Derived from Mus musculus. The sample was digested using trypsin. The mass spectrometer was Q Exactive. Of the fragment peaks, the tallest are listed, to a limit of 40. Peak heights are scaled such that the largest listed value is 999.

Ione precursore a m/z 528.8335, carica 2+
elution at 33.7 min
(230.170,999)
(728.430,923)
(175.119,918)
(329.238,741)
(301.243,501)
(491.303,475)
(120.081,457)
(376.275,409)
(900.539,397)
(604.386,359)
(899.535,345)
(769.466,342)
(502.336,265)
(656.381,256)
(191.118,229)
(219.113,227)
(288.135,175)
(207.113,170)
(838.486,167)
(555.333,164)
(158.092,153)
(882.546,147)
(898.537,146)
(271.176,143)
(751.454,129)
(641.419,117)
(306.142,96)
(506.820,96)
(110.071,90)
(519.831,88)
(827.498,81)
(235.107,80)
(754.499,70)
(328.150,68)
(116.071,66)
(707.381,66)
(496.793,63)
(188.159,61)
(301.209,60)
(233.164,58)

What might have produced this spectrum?
[TMT6plex]-VPETLLR
Probability correct: 90%
Runners-up: none close

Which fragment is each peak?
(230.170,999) tag ion
(728.430,923) y6
(175.119,918) y1
(329.238,741) b1
(301.243,501) a1
(491.303,475) unknown
(120.081,457) unknown
(376.275,409) unknown
(900.539,397) unknown
(604.386,359) unknown
(899.535,345) unknown
(769.466,342) b5
(502.336,265) y4
(656.381,256) b4
(191.118,229) unknown
(219.113,227) unknown
(288.135,175) unknown
(207.113,170) unknown
(838.486,167) unknown
(555.333,164) b3
(158.092,153) y1-NH3
(882.546,147) b6
(898.537,146) unknown
(271.176,143) y2-NH3
(751.454,129) b5-H2O
(641.419,117) unknown
(306.142,96) unknown
(506.820,96) unknown
(110.071,90) unknown
(519.831,88) precursor-H2O++
(827.498,81) unknown
(235.107,80) unknown
(754.499,70) unknown
(328.150,68) internal PET
(116.071,66) unknown
(707.381,66) unknown
(496.793,63) unknown
(188.159,61) unknown
(301.209,60) unknown
(233.164,58) unknown

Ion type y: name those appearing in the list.
y1, y4 and y6.